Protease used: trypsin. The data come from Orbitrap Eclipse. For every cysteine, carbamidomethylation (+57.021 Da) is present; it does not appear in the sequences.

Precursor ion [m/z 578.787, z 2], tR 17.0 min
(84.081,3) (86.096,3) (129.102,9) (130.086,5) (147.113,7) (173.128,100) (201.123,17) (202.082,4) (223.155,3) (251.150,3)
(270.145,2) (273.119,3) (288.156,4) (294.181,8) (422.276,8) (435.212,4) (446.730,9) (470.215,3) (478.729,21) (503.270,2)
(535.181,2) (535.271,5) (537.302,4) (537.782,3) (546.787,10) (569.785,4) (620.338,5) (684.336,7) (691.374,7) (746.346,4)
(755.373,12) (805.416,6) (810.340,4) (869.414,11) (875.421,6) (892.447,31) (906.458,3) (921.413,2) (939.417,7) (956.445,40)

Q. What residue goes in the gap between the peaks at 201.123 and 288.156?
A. The spacing of 87.033 matches serine (S), whose residue mass is 87.032.

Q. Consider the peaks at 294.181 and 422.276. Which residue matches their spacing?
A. Subtraction gives 128.095, which matches the residue mass of lysine (K) (128.095).

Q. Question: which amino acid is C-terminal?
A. That is lysine (K).

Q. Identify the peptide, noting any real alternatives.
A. SLSNAM[Oxidation]DKFK
Estimated probability: 99%

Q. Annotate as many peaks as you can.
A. 147.113 y1+ +K, 294.181 y2+ +F, 422.276 y3+ +K, 537.302 y4+ +D, 684.336 y5+ +M[Oxidation], 755.373 y6+ +A, 869.414 y7+ +N, 435.212 y7++, 956.445 y8+ +S, 478.729 y8++, 535.271 y9++ +L, 201.123 b2+ +SL, 288.156 b3+ +S, 129.102 y1-H2O+, 130.086 y1-NH3+, 620.338 y5-CH4SO+, 691.374 y6-CH4SO+, 805.416 y7-CH4SO+, 892.447 y8-CH4SO+, 939.417 y8-NH3+, 446.730 y8-CH4SO++, 470.215 y8-NH3++, 503.270 y9-CH4SO++, 270.145 b3-H2O+, 173.128 a2+, 546.787 precursor-CH4SO++, 569.785 precursor-H2O++, 202.082 int SN, 273.119 int SNA, 84.081 imm(K-NH3), 86.096 imm(L/I)